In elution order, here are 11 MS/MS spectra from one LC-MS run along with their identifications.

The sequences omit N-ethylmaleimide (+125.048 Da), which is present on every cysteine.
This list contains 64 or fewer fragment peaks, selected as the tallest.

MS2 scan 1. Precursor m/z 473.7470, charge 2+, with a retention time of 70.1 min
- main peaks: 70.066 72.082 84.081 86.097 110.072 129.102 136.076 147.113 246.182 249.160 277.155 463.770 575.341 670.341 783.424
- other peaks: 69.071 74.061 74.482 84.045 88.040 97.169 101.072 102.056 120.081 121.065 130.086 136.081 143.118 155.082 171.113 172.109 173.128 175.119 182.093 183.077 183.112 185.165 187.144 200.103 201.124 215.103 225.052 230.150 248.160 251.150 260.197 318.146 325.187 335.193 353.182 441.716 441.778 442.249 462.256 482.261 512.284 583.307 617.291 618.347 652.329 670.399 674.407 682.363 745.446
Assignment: YISTFSTK [99%]
Precursor neutral mass: 945.479 Da | Order taken from the database: none
Ion assignments:
* 249.160 = a2+
* 670.341 = y6+
* 136.076 = immonium Y
* 86.097 = immonium L/I
* 129.102 = y1-H2O+
* 147.113 = y1+
* 84.081 = immonium K-NH3
* 277.155 = b2+
* 783.424 = y7+
* 130.086 = y1-NH3+
* 120.081 = immonium F
* 335.193 = y3+
* 583.307 = y5+
* 248.160 = y2+
* 482.261 = y4+
* 201.124 = internal-IS
* 652.329 = y6-H2O+
* 74.061 = immonium T
* 173.128 = internal-IS-CO
* 230.150 = y2-H2O+
* 183.112 = internal-IS-H2O

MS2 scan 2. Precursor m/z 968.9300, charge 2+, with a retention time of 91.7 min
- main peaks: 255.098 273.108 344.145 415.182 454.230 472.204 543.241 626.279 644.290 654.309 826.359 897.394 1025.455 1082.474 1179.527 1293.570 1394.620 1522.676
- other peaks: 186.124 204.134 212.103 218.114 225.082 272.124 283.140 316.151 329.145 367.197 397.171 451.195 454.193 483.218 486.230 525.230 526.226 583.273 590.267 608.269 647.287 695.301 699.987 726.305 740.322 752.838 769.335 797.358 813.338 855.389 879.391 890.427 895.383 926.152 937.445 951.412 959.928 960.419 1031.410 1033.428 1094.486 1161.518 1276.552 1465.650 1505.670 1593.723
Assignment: [Acetyl]-TEAAGATNPGGAAGDAESYGK [99%]
Precursor neutral mass: 1935.845 Da | Order taken from the database: T1-E2, G11-A12, G20-K21
Ion assignments:
* 1179.527 = y13+
* 472.204 = b5+
* 344.145 = b3+
* 415.182 = b4+
* 543.241 = b6+
* 1394.620 = y15+
* 255.098 = b2-H2O+
* 1293.570 = y14+
* 897.394 = y9+
* 273.108 = b2+
* 626.279 = b7-H2O+
* 826.359 = y8+
* 1522.676 = y17+
* 454.230 = y4+
* 644.290 = b7+
* 654.309 = y6+
* 1025.455 = y11+
* 1082.474 = y12+
* 204.134 = y2+
* 397.171 = b4-H2O+
* 960.419 = prec-NH3++
* 590.267 = y13++
* 740.322 = b8-H2O+
* 454.193 = b5-H2O+
* 1161.518 = y13-H2O+
* 1465.650 = y16+
* 951.412 = b11-H2O+
* 1593.723 = y18+
* 283.140 = internal-PGGA
* 769.335 = y7+
* 316.151 = a3+
* 367.197 = y3+
* 752.838 = y17-H2O++
* 329.145 = internal-EAAG
* 272.124 = internal-EAA
* 525.230 = b6-H2O+
* 797.358 = y18++
* 895.383 = b10-NH3+
* 855.389 = b9+
* 1276.552 = y14-NH3+
* 212.103 = internal-NP
* 647.287 = y14++
* 879.391 = y9-H2O+
* 959.928 = prec-H2O++
* 583.273 = y5+
* 186.124 = y2-H2O+

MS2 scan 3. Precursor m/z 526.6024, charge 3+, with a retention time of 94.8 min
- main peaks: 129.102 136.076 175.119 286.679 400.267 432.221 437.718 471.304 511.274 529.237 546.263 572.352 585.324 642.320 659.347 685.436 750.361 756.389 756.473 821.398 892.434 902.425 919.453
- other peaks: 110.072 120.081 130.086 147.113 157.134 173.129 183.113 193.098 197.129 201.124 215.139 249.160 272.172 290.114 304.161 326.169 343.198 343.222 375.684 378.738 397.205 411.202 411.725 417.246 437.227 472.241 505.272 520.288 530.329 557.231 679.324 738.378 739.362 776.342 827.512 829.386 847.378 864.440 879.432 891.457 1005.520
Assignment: KVDELNGYLNQER [99%]
Protein: Nucleoprotein TPR (Mgtor, A1Z8P9) | Position in protein: 1242-1254 | Precursor neutral mass: 1576.785 Da | Order taken from the database: K1-D3
Ion assignments:
* 136.076 = immonium Y
* 546.263 = y4+
* 659.347 = y5+
* 756.389 = b7+
* 175.119 = y1+
* 919.453 = b8+
* 432.221 = y3+
* 529.237 = y4-NH3+
* 585.324 = b5+
* 902.425 = b8-NH3+
* 642.320 = y5-NH3+
* 879.432 = y7+
* 304.161 = y2+
* 472.241 = b4+
* 738.378 = b7-H2O+
* 739.362 = b7-NH3+
* 343.198 = b3+
* 326.169 = b3-NH3+
* 891.457 = a8+

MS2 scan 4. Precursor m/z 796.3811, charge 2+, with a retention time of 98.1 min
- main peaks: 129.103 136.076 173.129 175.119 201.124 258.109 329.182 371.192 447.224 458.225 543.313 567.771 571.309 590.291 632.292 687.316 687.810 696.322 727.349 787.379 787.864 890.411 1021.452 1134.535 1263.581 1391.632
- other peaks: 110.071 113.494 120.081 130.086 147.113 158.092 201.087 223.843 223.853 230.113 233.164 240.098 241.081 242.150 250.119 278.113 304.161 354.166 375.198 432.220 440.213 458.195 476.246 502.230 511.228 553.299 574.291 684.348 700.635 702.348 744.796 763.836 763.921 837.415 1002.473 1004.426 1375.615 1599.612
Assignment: SLQEIMYHNTAER [99%]
Protein: Protein MON2 homolog (mon2, Q9VLT1) | Position in protein: 1136-1148 | Precursor neutral mass: 1590.748 Da | Order taken from the database: S1-L2
Ion assignments:
* 1021.452 = y8+
* 890.411 = y7+
* 458.225 = b4+
* 727.349 = y6+
* 173.129 = a2+
* 687.810 = y11-NH3++
* 1134.535 = y9+
* 1263.581 = y10+
* 696.322 = y11++
* 329.182 = b3+
* 175.119 = y1+
* 258.109 = internal-QE
* 571.309 = b5+
* 590.291 = y5+
* 201.124 = b2+
* 687.316 = y11-H2O++
* 787.864 = prec-NH3++
* 1391.632 = y11+
* 371.192 = internal-LQE
* 787.379 = prec-H2O++
* 543.313 = a5+
* 632.292 = y10++
* 567.771 = y9++
* 136.076 = immonium Y
* 702.348 = b6+
* 476.246 = y4+
* 1002.473 = b8+
* 440.213 = b4-H2O+
* 110.071 = immonium H
* 553.299 = b5-H2O+
* 375.198 = y3+
* 1004.426 = y8-NH3+
* 230.113 = internal-QE-CO
* 240.098 = internal-QE-H2O
* 502.230 = y8-H2O++
* 158.092 = y1-NH3+
* 511.228 = y8++
* 304.161 = y2+
* 242.150 = internal-LQ
* 201.087 = internal-AE

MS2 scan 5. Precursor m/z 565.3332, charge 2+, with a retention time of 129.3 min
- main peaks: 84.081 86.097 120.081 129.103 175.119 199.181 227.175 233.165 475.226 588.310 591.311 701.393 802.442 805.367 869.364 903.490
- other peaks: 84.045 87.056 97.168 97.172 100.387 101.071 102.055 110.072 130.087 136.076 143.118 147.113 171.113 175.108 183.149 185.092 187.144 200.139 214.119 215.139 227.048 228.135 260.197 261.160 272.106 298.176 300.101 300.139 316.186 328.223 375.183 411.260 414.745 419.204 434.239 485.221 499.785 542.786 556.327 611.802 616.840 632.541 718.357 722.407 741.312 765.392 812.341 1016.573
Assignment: LITTLLNADR [99%]
Protein: Ectopic P granules protein 5 homolog (Epg5, Q9VE34) | Position in protein: 986-995 | Precursor neutral mass: 1128.652 Da | Order taken from the database: N7-D9
Ion assignments:
* 86.097 = immonium L/I
* 199.181 = a2+
* 903.490 = y8+
* 588.310 = y5+
* 227.175 = b2+
* 475.226 = y4+
* 701.393 = y6+
* 802.442 = y7+
* 175.119 = y1+
* 228.135 = internal-LN
* 411.260 = b4-H2O+
* 215.139 = internal-IT
* 298.176 = internal-ITT-H2O
* 556.327 = prec-H2O++
* 499.785 = y9-H2O++
* 1016.573 = y9+
* 328.223 = b3+
* 87.056 = immonium N
* 316.186 = internal-ITT
* 187.144 = internal-IT-CO
* 200.139 = internal-LN-CO

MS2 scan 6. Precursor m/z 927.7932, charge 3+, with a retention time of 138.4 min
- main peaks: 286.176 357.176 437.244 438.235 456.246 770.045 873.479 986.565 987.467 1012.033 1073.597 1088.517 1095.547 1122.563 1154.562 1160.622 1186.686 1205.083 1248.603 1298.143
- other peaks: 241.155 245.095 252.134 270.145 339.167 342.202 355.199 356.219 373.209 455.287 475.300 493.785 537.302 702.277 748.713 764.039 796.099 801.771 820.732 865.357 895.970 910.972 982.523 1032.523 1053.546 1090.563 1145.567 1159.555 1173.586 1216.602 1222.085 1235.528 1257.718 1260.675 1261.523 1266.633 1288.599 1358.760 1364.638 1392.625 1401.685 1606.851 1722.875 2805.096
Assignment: SVVSTPM[Oxidation]QDVDM[Oxidation]TTALSLPTAEATKR [99%]
Protein: Ubiquitin conjugation factor E4 B (Ube4B, Q9VK44) | Position in protein: 149-174 | Precursor neutral mass: 2780.358 Da | Order taken from the database: S1-V2, P6-M7, Q8-D9, V10-D11, M12-T13, P19-E22, A23-R26
Ion assignments:
* 873.479 = y8+
* 1154.562 = y21++
* 1122.563 = y21-CH4SO++
* 286.176 = b3+
* 1073.597 = y10+
* 1248.603 = y23++
* 437.244 = y8++
* 456.246 = b5-H2O+
* 1205.083 = y22++
* 986.565 = y9+
* 1186.686 = y11+
* 1298.143 = y24++
* 270.145 = internal-PTA
* 1216.602 = y23-CH4SO++
* 1032.523 = y19++
* 355.199 = b4-H2O+
* 702.277 = internal-PM[Oxidation]QDVD
* 1145.567 = y21-H2O++
* 1257.718 = y12+
* 373.209 = b4+
* 493.785 = y9++
* 537.302 = y10++
* 910.972 = y17++
* 1358.760 = y13+
* 1606.851 = y15+
* 245.095 = internal-PM[Oxidation]
* 252.134 = internal-PTA-H2O
* 475.300 = y4+

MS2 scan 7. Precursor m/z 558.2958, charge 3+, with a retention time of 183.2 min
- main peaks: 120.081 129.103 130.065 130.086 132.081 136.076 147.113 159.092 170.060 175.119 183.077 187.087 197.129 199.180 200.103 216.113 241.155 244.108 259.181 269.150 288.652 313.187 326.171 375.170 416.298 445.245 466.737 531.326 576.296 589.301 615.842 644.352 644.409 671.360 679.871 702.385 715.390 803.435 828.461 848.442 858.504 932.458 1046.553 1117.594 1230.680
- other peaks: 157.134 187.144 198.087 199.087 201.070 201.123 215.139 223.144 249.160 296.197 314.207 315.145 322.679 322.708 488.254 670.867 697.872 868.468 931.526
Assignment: GWAQLADKTLTLCK [99%]
Protein: U5 small nuclear ribonucleoprotein 200 kDa helicase (Brr2, Q9VUV9) | Position in protein: 1103-1116 | Precursor neutral mass: 1671.866 Da | Order taken from the database: G1-W2
Ion assignments:
* 715.390 = y12++
* 216.113 = a2+
* 244.108 = b2+
* 129.103 = y1-H2O+
* 375.170 = y2+
* 671.360 = y11-NH3++
* 615.842 = y10++
* 803.435 = y6+
* 589.301 = y4+
* 1230.680 = y10+
* 1117.594 = y9+
* 313.187 = internal-AQL
* 147.113 = y1+
* 159.092 = immonium W
* 130.086 = y1-NH3+
* 702.385 = y5+
* 679.871 = y11++
* 1046.553 = y8+
* 931.526 = y7+
* 670.867 = y11-H2O++
* 488.254 = y3+
* 315.145 = b3+

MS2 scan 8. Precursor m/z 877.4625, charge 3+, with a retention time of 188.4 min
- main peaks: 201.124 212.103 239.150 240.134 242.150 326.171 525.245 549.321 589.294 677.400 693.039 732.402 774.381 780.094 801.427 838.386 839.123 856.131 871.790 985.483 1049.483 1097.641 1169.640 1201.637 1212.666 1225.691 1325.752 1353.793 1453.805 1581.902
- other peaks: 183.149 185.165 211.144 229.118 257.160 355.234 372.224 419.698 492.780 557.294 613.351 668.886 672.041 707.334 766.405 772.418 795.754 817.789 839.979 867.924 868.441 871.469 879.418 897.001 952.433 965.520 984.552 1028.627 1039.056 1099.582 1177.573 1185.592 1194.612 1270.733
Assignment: DIPIDFRIELIQKPNPSGAGFM[Oxidation]R [99%]
Precursor neutral mass: 2629.366 Da | Order taken from the database: I4-D5, R7-E9, P16-R23
Ion assignments:
* 1049.483 = y10+
* 856.131 = prec-CH4SO+++
* 801.427 = y21+++
* 985.483 = y10-CH4SO+
* 201.124 = a2+
* 838.386 = y8+
* 839.123 = y22+++
* 1453.805 = b12+
* 1201.637 = y21++
* 1325.752 = b11+
* 1581.902 = b13+
* 525.245 = y10++
* 1212.666 = b10+
* 212.103 = internal-PN
* 242.150 = internal-IQ
* 589.294 = y11++
* 1169.640 = y21-CH4SO++
* 326.171 = b3+
* 871.790 = prec-NH3+++
* 419.698 = y8++
* 257.160 = internal-QK
* 1177.573 = y11+
* 871.469 = prec-H2O+++
* 952.433 = y9+
* 211.144 = internal-IP
* 897.001 = b15++
* 1099.582 = b9+
* 229.118 = b2+
* 965.520 = y17++
* 839.979 = b14++
* 183.149 = internal-IP-CO
* 355.234 = internal-LIQ
* 766.405 = y14++
* 1039.056 = y18++
* 557.294 = y11-CH4SO++

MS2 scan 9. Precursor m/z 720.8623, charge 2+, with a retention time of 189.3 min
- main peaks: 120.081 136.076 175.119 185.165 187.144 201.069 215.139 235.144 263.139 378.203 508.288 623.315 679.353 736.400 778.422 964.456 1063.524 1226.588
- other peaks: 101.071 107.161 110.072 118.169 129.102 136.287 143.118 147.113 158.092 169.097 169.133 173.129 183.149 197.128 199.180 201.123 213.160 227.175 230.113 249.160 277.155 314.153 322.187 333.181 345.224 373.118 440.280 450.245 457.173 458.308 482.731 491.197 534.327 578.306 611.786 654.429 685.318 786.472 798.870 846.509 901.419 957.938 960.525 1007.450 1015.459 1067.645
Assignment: TLYVCLDYGLR [99%]
Precursor neutral mass: 1439.710 Da | Order taken from the database: T1-L2, G9-L10
Ion assignments:
* 187.144 = a2+
* 964.456 = y7+
* 1226.588 = y9+
* 215.139 = b2+
* 1063.524 = y8+
* 136.076 = immonium Y
* 235.144 = internal-YV-CO
* 508.288 = y4+
* 378.203 = b3+
* 736.400 = y6+
* 175.119 = y1+
* 263.139 = internal-YV
* 623.315 = y5+
* 345.224 = y3+
* 491.197 = internal-YVC
* 197.128 = b2-H2O+
* 158.092 = y1-NH3+
* 277.155 = internal-LY
* 249.160 = internal-LY-CO
* 482.731 = y7++
* 457.173 = internal-CLD

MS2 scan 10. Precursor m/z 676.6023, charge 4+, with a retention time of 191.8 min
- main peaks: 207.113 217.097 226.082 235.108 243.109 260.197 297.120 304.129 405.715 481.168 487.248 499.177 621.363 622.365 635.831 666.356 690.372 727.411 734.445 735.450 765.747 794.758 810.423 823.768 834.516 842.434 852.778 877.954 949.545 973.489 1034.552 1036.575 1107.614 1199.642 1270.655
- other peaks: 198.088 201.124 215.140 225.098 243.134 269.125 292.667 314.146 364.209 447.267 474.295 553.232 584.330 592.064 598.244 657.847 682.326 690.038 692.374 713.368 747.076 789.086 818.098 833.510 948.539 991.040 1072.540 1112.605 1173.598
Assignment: FSSSGGLSLLAHYLPTVYPEHSGRK [99%]
Precursor neutral mass: 2702.380 Da | Order taken from the database: G5-L7, H12-Y13, T16-V17, S22-K25
Ion assignments:
* 810.423 = y7+
* 207.113 = a2+
* 405.715 = y7++
* 235.108 = b2+
* 635.831 = y11++
* 823.768 = y23+++
* 1270.655 = y11+
* 765.747 = y21+++
* 973.489 = y8+
* 487.248 = y8++
* 852.778 = y24+++
* 217.097 = b2-H2O+
* 794.758 = y22+++
* 842.434 = y14++
* 1034.552 = y18++
* 690.372 = y18+++ isotope
* 877.954 = y15++
* 304.129 = b3-H2O+
* 690.038 = y18+++
* 201.124 = internal-LS
* 292.667 = y5++
* 692.374 = y12++
* 1173.598 = y10+
* 225.098 = internal-HS
* 713.368 = y6+
* 584.330 = y5+
* 447.267 = y4+
* 991.040 = y17++

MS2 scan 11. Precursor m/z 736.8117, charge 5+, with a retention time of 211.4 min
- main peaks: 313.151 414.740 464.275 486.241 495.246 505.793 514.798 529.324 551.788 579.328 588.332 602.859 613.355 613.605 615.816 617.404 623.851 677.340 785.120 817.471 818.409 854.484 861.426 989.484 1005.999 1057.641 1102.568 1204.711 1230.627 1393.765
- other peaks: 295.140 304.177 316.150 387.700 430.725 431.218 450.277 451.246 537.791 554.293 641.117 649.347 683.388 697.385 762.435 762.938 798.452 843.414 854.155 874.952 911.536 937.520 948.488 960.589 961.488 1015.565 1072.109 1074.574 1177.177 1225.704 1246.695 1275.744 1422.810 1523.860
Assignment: FRFPEPSQLQPPILGVHNVTFAFPSQKPLFIK [99%]
Precursor neutral mass: 3679.022 Da | Order taken from the database: F1-R2, P4-E5, P12-I13, G15-V16, H17-V19, S25-K27, P28-K32
Ion assignments:
* 817.471 = y22+++
* 1057.641 = y9+
* 677.340 = b5+
* 989.484 = b8+
* 529.324 = y9++
* 551.788 = b9++
* 495.246 = b8++
* 1230.627 = b10+
* 1102.568 = b9+
* 486.241 = b8-H2O++
* 615.816 = b10++
* 785.120 = y21+++
* 1204.711 = y10+
* 617.404 = y5+
* 861.426 = b7+
* 313.151 = internal-PSQ
* 602.859 = y10++
* 1225.704 = y22++
* 843.414 = b7-H2O+
* 1275.744 = y11+
* 554.293 = internal-PSQLQ
* 1074.574 = a9+
* 295.140 = internal-PSQ-H2O
* 1523.860 = y13+
* 960.589 = y8+
* 431.218 = b7++
* 387.700 = b6++
* 961.488 = a8+
* 937.520 = y16++
* 451.246 = b3+
* 649.347 = a5+
* 1015.565 = y18++
* 1422.810 = y12+
* 762.938 = y13++ isotope
* 1177.177 = y21++
* 1072.109 = y19++
* 762.435 = y13++
* 304.177 = b2+

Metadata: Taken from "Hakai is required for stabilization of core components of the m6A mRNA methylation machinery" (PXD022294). The biological material was derived from Drosophila melanogaster. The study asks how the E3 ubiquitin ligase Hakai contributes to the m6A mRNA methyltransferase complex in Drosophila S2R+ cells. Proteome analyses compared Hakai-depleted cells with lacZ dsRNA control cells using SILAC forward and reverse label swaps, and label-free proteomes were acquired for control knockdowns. Conditions of this sample: strain: S2R+; material: cells; genotype: control knockdown (lacZ dsRNA). Peptides were generated by digestion with trypsin. Acquisition details: instrument Q Exactive Plus, fragmentation HCD.